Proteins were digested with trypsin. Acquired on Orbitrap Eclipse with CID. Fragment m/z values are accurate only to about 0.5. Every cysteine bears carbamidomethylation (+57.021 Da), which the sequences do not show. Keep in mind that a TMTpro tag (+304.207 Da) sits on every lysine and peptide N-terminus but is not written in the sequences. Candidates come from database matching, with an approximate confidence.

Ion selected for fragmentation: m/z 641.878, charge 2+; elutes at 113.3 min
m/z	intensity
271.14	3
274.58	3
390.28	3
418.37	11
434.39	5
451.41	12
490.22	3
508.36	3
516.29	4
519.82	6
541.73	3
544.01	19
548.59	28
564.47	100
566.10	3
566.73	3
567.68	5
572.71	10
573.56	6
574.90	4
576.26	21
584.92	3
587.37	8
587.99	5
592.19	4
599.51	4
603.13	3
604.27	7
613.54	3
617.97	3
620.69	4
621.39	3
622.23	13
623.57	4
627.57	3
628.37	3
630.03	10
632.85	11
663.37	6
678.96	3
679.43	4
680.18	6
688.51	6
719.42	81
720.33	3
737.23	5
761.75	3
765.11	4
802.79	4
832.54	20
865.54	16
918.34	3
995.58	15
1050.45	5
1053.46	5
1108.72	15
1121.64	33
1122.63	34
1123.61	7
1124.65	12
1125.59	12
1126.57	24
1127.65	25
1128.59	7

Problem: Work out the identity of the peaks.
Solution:
451.41 y(3) +YLR
564.47 y(4) +L
679.43 y(5) +D
865.54 y(6) +W
418.37 b(1) +L
719.42 b(3) +WD
832.54 b(4) +L
995.58 b(5) +Y
1108.72 b(6) +L
434.39 y(3)-NH3
587.37 b(2)-NH3
390.28 a(1)
632.85 precursor-H2O^2+
720.33 b(3) isotope

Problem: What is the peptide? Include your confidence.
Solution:
#1 LWDLYLR - secure

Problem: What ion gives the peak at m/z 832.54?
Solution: The ion observed at m/z 832.54 is b(4). It represents the first 4 residues (LWDL), charge 1+.

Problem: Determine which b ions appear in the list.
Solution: b1, b3, b4, b5 and b6.

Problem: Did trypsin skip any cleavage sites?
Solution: It has none.

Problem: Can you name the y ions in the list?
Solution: y3, y4, y5 and y6.